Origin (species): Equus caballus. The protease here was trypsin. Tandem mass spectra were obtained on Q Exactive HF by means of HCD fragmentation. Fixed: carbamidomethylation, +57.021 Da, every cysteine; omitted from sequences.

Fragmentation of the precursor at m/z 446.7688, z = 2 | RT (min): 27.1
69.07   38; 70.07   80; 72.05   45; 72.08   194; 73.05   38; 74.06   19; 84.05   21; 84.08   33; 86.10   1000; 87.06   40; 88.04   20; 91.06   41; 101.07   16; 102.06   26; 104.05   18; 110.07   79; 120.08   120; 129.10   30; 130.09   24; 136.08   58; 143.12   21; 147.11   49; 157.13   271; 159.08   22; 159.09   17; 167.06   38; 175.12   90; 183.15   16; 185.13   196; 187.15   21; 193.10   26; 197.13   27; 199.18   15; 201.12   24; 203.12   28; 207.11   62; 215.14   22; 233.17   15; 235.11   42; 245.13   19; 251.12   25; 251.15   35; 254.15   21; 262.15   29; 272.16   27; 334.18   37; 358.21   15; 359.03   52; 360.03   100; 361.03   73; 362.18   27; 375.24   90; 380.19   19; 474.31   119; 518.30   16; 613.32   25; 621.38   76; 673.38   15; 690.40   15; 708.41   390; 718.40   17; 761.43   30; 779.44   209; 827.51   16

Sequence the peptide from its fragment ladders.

For the precursor at m/z 446.7688 in charge state 2+, the neutral mass is 891.523 Da.

Stepping through the y ions from the C-terminus, beginning from water plus a proton (19.018):
y1 175.12: +156.10 = R
y2 262.15: +87.03 = S
y3 375.24: +113.09 = L/I
y4 474.31: +99.07 = V
y5 621.38: +147.07 = F
y6 708.41: +87.03 = S
y7 779.44: +71.03 = A
Final y -> MH+: 113.09 = L/I

b ions: N-terminus first, starting mass one proton (1.007):
b2 185.13: +184.12 = maybe A + L/I; order not shown
b3 272.16: +87.03 = S
b5 518.30: +246.14 = maybe F + V; order not shown
Gap from the last b ion to MH+ - H2O: 356.22 = a gap of unknown composition

Peptide match IASFVISR; calc. mass 891.518 Da. The mass differences alone cannot distinguish L from I.

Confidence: near certain
Peak assignments: 175.12 y1 | 262.15 y2 | 375.24 y3 | 474.31 y4 | 621.38 y5 | 708.41 y6 | 779.44 y7 | 185.13 b2 | 272.16 b3 | 518.30 b5 | 245.13 y2-NH3 | 358.21 y3-NH3 | 690.40 y6-H2O | 761.43 y7-H2O | 254.15 b3-H2O | 157.13 a2 | 159.08 internal AS | 201.12 internal IS | 207.11 internal SF-CO | 235.11 internal SF | 334.18 internal SFV | 72.08 Imm-V | 86.10 Imm-L/I | 120.08 Imm-F